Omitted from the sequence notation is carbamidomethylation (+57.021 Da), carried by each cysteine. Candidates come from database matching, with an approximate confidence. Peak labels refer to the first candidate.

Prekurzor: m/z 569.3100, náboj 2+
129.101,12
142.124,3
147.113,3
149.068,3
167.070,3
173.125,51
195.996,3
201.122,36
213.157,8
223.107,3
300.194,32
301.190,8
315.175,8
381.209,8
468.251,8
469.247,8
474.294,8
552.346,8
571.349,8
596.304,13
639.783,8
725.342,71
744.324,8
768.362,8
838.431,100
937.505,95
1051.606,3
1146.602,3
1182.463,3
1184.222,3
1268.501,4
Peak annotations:
mz,ion
129.101,y1-18
147.113,y1
173.125,a2
201.122,b2
300.194,b3
381.209,y3
468.251,y4
469.247,y8^2
596.304,y5
725.342,y6
838.431,y7
937.505,y8
Proposed sequence: SLVLEQSSFK
Confidence: high
Modifications: none
Calculated monoisotopic mass: 1136.6077 Da
Bonds covered: 7 of 9
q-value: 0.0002
Measured neutral mass: 1136.605 Da

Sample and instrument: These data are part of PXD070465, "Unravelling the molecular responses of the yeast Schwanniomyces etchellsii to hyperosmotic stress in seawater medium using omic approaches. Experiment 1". Sample details: organism: Schwanniomyces etchellsii; strain: CECT 11406; material: yeast cells. The proteins were cleaved with trypsin. Recorded on TripleTOF 6600+.